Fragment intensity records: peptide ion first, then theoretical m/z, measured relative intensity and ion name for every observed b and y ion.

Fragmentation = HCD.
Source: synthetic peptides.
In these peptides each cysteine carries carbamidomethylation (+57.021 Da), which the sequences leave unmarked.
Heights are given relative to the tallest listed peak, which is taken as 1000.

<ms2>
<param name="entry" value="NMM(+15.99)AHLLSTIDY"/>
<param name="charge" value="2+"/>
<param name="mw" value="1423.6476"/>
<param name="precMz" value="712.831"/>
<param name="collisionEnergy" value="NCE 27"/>
<mz>182.081 246.091 297.108 393.126 410.192 414.199 457.715 464.163 508.239 511.240 564.781 590.289 598.272 601.222 622.294 714.306 827.390 914.422 1015.470 1128.554 1179.571 1243.581</mz>
<height>660 70 1000 70 80 80 10 20 50 30 40 20 40 100 110 210 460 180 210 130 60 180</height>
<ion>"y1" "b2" "y2" "b3" "y3" "b7^2" "b8^2" "b4" "b9^2" "y4" "b10^2" "y10^2" "y5" "b5" "b11^2" "b6" "b7" "b8" "b9" "b10" "y10" "b11"</ion>
</ms2>

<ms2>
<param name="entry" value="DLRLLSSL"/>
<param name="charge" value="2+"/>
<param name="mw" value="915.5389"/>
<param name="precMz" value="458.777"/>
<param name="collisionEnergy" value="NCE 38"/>
<mz>132.102 219.134 229.118 306.166 385.219 498.303 611.388 688.435 698.420 785.452</mz>
<height>1000 670 150 30 830 660 520 150 420 230</height>
<ion>"y1" "y2" "b2" "y3" "b3" "b4" "b5" "y6" "b6" "b7"</ion>
</ms2>

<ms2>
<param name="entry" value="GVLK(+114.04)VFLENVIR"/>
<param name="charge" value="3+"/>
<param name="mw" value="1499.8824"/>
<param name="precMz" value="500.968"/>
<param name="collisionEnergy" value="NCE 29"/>
<mz>157.097 175.119 251.161 256.663 270.181 288.203 306.197 315.682 372.224 387.271 445.758 495.293 501.314 512.319 607.351 611.388 616.362 630.357 663.893 672.904 743.441 758.456 871.540 890.509 989.578 1000.583 1114.625 1231.716</mz>
<height>250 200 20 10 80 280 10 20 40 180 40 20 1000 90 20 150 380 940 20 400 620 230 70 730 540 30 10 20</height>
<ion>"b2" "y1" "y4^2" "b4^2" "b3" "y2" "b5^2" "y5^2" "y6^2" "y3" "y7^2" "y8^2" "y4" "b4" "b10^2" "b5" "y9^2" "y5" "b11^2" "y10^2" "y6" "b6" "b7" "y7" "y8" "b8" "b9" "y9"</ion>
</ms2>

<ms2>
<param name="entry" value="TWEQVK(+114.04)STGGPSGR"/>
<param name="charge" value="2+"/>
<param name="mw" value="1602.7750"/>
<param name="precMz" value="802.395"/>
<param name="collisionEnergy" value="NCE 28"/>
<mz>175.119 232.140 288.134 416.225 417.177 473.247 530.268 545.235 631.316 644.304 658.831 718.348 751.871 886.442 960.486 1059.554 1187.613 1316.655</mz>
<height>80 80 500 110 170 180 420 270 290 240 250 1000 120 180 1000 400 480 390</height>
<ion>"y1" "y2" "b2" "y4" "b3" "y5" "y6" "b4" "y7" "b5" "y12^2" "y8" "y13^2" "b6" "y9" "y10" "y11" "y12"</ion>
</ms2>

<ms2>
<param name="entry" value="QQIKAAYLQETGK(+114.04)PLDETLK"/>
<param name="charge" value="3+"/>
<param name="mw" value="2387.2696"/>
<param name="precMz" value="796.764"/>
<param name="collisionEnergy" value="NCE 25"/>
<mz>147.113 257.124 490.287 529.298 557.809 587.317 605.314 608.333 787.420 815.451 916.525 945.994 1010.042 1057.589 1066.583 1114.610 1173.626 1215.658 1344.701</mz>
<height>50 60 70 70 80 60 70 210 420 1000 90 90 100 100 130 290 70 220 110</height>
<ion>"y1" "b2" "y4" "y8^2" "y9^2" "b10^2" "y5" "y10^2" "b13^2" "y7" "b8" "y16^2" "y17^2" "y8" "y18^2" "y9" "b10" "y10" "y11"</ion>
</ms2>

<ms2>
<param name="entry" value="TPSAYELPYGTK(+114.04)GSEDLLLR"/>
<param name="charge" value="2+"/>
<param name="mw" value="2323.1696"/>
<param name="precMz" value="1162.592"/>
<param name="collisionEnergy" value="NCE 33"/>
<mz>175.119 199.108 286.140 288.203 357.177 401.287 514.371 520.240 629.398 649.283 651.854 762.367 781.912 838.454 845.473 859.420 902.494 1022.483 1144.632 1245.680 1302.701 1465.765 1562.817 1675.901 1804.944 1968.007</mz>
<height>40 70 40 30 140 30 180 130 60 310 10 130 180 50 30 10 150 10 100 70 170 80 1000 130 50 20</height>
<ion>"y1" "b2" "b3" "y2" "b4" "y3" "y4" "b5" "y5" "b6" "y11^2" "b7" "y13^2" "y14^2" "y7" "b8" "y8" "b9" "y9" "y10" "y11" "y12" "y13" "y14" "y15" "y16"</ion>
</ms2>

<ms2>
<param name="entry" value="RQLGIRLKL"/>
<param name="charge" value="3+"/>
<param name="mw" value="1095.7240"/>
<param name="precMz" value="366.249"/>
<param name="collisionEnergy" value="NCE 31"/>
<mz>132.102 260.197 285.167 362.732 419.275 455.272 483.322 529.382 642.466 699.488</mz>
<height>370 100 470 540 200 210 1000 70 60 150</height>
<ion>"y1" "y2" "b2" "b6^2" "b7^2" "b4" "b8^2" "y4" "y5" "y6"</ion>
</ms2>

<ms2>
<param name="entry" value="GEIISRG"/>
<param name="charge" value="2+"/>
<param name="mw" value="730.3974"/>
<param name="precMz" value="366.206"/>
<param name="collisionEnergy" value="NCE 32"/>
<mz>187.071 216.632 232.140 300.155 319.172 432.257 545.341 656.373</mz>
<height>260 10 30 20 530 1000 680 20</height>
<ion>"b2" "y4^2" "y2" "b3" "y3" "y4" "y5" "b6"</ion>
</ms2>

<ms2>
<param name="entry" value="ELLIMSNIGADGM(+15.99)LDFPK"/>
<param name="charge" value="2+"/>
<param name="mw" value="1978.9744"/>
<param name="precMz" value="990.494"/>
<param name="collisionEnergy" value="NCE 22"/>
<mz>147.113 243.134 244.166 356.218 391.234 469.302 506.261 600.343 619.345 687.375 766.380 801.417 812.889 823.402 869.431 914.502 938.429 971.523 1009.466 1042.560 1066.487 1179.571 1293.614 1380.646 1511.687 1624.771 1736.823</mz>
<height>20 160 320 460 160 230 80 150 30 30 30 120 170 120 100 320 180 30 140 30 1000 270 200 430 410 60 70</height>
<ion>"y1" "b2" "y2" "b3" "y3" "b4" "y4" "b5" "y5" "b6" "y6" "b7" "y15^2" "y7" "y16^2" "b8" "y8" "b9" "y9" "b10" "y10" "y11" "y12" "y13" "y14" "y15" "b16"</ion>
</ms2>

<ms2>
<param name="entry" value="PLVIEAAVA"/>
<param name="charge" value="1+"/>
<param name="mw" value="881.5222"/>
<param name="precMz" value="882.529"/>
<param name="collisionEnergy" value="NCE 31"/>
<mz>189.123 211.144 310.213 423.297 552.339 623.376 694.413 793.482</mz>
<height>10 600 1000 300 330 450 500 60</height>
<ion>"y2" "b2" "b3" "b4" "b5" "b6" "b7" "b8"</ion>
</ms2>